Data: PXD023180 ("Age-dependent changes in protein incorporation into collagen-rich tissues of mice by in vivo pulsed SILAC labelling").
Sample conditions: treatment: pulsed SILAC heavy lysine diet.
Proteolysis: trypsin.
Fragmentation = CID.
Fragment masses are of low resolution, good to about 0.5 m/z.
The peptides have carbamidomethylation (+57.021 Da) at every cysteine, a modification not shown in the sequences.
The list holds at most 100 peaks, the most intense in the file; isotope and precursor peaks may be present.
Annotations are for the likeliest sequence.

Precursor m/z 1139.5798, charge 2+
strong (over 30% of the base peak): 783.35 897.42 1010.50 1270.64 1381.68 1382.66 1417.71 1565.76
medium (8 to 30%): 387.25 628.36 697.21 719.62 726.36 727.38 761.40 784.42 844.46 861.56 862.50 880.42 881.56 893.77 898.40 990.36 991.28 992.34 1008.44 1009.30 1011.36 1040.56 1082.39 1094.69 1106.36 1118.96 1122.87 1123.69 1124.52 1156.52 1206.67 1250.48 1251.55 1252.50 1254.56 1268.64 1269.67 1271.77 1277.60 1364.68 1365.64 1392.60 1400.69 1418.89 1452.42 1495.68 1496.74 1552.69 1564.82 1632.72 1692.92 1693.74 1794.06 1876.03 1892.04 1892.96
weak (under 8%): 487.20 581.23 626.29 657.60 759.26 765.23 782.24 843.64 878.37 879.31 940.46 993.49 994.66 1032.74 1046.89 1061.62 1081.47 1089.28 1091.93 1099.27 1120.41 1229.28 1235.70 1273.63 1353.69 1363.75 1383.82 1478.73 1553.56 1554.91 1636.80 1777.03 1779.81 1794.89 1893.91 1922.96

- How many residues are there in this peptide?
  A total of 21 residues.

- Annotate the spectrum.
  897.42 is y8 | 1010.50 is y9 | 1417.71 is y12 | 783.35 is y7 | 1270.64 is y11 | 1382.66 is b13 13C | 1381.68 is b13 | 1564.82 is y13 | 844.46 is b9-NH3 | 1123.69 is y10 | 726.36 is y6 | 1495.68 is b14 | 697.21 is b8-NH3 | 898.40 is y8 13C | 784.42 is y7 13C | 387.25 is y3 | 880.42 is y8-NH3 | 990.36 is b10-H2O | 1364.68 is b13-NH3 | 1418.89 is y12 13C | 1251.55 is b12-NH3 | 1496.74 is b14 13C | 1400.69 is y12-NH3 | 1268.64 is b12 | 1011.36 is y9 13C | 1892.96 is b18 13C | 1892.04 is b18 | 1365.64 is b13-NH3 13C | 1271.77 is y11 13C | 1124.52 is y10 13C | 1692.92 is y15 | 1252.50 is b12-NH3 13C | 1552.69 is b15 | 1269.67 is b12 13C | 727.38 is y6 13C | 881.56 is y8-NH3 13C | 1008.44 is b10 | 1632.72 is b16-NH3 | 1478.73 is b14-NH3 | 1363.75 is b13-H2O | 1553.56 is b15 13C | 626.29 is b7-NH3 | 1922.96 is y17 | 1353.69 is a13

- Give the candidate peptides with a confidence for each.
  AVANETGAFFFLINGPEIM[Oxidation]SK[Label:13C(6)] - probable / AVANETGAFFFLINGP[Oxidation]EIMSK[Label:13C(6)] - unlikely
The site of the modification is ambiguous.

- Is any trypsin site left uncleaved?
  Missed sites: 0.